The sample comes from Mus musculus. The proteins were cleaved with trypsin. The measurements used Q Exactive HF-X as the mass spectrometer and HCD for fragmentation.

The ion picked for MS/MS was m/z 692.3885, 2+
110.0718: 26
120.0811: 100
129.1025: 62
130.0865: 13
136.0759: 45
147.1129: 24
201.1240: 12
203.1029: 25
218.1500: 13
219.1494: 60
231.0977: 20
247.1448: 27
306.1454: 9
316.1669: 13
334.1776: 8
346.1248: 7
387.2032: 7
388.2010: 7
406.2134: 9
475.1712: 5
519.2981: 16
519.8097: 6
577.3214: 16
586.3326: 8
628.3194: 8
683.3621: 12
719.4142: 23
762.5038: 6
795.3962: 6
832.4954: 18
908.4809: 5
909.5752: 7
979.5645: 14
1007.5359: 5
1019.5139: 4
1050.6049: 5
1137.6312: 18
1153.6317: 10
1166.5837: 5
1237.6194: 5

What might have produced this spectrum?
VFSAFITVLQMK (confidence 99%)

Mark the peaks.
y1: 147.1129
y3: 406.2134
y4: 519.2981
y6: 719.4142
y7: 832.4954
y8: 979.5645
y9: 1050.6049
y10: 1137.6312
b2: 247.1448
b3: 334.1776
y1-H2O: 129.1025
y1-NH3: 130.0865
y3-H2O: 388.2010
b3-H2O: 316.1669
b4-H2O: 387.2032
a2: 219.1494
internal TV: 201.1240
internal FSA: 306.1454
imm. F: 120.0811

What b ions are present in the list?
b2 and b3.

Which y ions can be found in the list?
y1, y3, y4, y6, y7, y8, y9 and y10.

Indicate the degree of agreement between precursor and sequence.
Theoretical m/z 692.3889; mass error -0.5 ppm.